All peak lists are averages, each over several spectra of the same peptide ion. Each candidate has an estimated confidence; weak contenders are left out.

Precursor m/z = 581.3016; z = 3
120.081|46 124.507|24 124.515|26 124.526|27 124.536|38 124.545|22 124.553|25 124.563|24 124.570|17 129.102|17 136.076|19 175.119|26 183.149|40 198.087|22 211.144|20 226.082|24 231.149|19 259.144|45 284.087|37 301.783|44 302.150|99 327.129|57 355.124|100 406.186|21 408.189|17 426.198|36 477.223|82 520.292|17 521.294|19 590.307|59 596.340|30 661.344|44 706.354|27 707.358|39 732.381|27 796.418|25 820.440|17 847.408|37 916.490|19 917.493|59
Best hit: PLASNLAEVDAAIAC(cam)AR
Conf.: very strong
Modifications: carbamidomethylation on C15
Molecular formula: C73H124N22O25S
Monoisotopic mass: 1740.8829 Da
Explained intensity: 29%
Species: Escherichia coli
Stretches of unproven order: P1-L2, A3-L6, A7-E8, C15-A16
Identified fragments: y1 (175.119); y3 (406.186); y4 (477.223); y5 (590.307); y6 (661.344); y7 (732.381); y8 (847.408); b2 (211.144); b6 (596.340); b8 (796.418); a2 (183.149)

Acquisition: Taxonomy: Escherichia coli. Fragmentation used: HCD.